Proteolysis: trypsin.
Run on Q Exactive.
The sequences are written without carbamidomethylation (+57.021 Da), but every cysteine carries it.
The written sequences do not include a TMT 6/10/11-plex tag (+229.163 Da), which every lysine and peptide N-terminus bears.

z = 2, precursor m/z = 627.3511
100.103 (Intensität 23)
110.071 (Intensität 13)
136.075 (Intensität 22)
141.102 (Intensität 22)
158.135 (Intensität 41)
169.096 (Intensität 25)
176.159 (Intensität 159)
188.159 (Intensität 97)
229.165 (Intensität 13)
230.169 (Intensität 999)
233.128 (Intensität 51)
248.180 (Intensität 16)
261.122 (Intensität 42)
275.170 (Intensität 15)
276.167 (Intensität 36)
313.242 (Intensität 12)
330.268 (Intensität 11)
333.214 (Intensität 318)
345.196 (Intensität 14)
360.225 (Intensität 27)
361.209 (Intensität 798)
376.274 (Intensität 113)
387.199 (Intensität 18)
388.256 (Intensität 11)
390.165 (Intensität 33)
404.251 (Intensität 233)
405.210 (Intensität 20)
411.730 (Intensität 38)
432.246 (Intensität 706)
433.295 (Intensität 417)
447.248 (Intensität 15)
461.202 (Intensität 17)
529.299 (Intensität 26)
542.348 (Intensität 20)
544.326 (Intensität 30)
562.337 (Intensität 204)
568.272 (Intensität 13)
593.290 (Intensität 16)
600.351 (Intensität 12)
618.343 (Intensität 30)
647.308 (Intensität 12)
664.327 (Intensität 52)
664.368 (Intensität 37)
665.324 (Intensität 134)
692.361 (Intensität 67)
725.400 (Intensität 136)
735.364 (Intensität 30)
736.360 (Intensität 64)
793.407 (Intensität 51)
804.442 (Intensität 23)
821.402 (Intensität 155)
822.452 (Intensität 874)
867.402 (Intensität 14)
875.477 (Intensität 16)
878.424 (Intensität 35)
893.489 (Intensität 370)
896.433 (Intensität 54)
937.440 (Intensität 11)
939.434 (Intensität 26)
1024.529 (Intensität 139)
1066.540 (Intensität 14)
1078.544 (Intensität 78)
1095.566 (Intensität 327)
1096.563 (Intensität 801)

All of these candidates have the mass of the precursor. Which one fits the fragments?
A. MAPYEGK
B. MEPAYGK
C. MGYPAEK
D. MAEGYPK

The answer is A.

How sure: 99%
Fragment matches:
| m/z | ion |
|---|---|
| 136.075 | Imm-Y |
| 141.102 | internal AP-CO |
| 169.096 | internal AP |
| 230.169 | whole tag |
| 233.128 | internal PY-CO |
| 261.122 | internal PY |
| 333.214 | a1 |
| 361.209 | b1 |
| 376.274 | y1 |
| 390.165 | internal PYE |
| 404.251 | a2 |
| 411.730 | y5++ |
| 432.246 | b2 |
| 433.295 | y2 |
| 447.248 | y6++ |
| 461.202 | internal APYE |
| 529.299 | b3 |
| 544.326 | y3-H2O |
| 562.337 | y3 |
| 618.343 | p-H2O++ |
| 664.368 | a4 |
| 692.361 | b4 |
| 725.400 | y4 |
| 793.407 | a5 |
| 804.442 | y5-H2O |
| 821.402 | b5 |
| 822.452 | y5 |
| 875.477 | y6-H2O |
| 878.424 | b6 |
| 893.489 | y6 |